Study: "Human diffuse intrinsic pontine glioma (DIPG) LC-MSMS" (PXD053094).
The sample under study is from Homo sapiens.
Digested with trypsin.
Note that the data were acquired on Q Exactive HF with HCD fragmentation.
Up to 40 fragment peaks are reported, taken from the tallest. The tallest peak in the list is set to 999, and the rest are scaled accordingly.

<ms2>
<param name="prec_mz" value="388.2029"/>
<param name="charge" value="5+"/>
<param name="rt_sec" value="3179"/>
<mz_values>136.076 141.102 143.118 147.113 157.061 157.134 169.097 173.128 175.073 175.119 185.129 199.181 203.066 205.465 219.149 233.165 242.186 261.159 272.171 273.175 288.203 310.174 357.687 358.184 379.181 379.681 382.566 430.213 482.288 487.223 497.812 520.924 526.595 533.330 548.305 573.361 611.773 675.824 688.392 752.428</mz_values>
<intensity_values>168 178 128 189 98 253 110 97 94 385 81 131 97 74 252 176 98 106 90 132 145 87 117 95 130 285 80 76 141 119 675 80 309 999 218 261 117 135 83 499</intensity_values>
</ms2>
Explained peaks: 175.119 y1, 233.165 a2, 261.159 b2, 288.203 y2, 310.174 y4²⁺, 430.213 y6-H2O²⁺, 482.288 y3, 526.595 y13³⁺, 611.773 y9²⁺, 675.824 y10²⁺
ID: IFVGGIKEDTEEHH[Carbamidomethyl]LR (confidence 0.40); else LFVGGIKEDTEEHH[Carbamidomethyl]LR (confidence 0.40)
Mass alone cannot separate the I and L versions.
Observed mass: 1935.978 Da